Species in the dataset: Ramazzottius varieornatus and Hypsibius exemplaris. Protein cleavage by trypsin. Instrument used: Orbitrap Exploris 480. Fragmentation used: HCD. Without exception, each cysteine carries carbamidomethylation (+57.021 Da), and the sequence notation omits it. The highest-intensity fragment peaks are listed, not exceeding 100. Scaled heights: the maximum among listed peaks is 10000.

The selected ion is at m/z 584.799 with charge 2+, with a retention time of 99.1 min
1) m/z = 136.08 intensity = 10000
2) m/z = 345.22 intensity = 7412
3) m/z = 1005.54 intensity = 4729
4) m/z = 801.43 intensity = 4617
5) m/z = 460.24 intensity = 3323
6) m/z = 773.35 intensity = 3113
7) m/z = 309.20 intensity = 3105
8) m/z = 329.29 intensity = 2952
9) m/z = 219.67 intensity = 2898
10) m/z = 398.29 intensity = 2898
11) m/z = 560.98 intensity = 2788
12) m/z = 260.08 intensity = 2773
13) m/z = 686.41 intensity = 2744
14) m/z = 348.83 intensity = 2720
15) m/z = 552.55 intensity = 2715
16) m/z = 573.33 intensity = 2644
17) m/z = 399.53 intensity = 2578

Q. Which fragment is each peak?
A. 345.22 -> y3 +PTK, 460.24 -> y4 +D, 573.33 -> y5 +L, 686.41 -> y6 +I, 801.43 -> y7 +D, 1005.54 -> y9 +GF, 136.08 -> Imm-Y

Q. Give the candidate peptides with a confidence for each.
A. YGFDILDPTK
Conf.: 99%

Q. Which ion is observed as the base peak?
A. What appears at m/z 136.08 is Imm-Y, namely the immonium ion of tyrosine.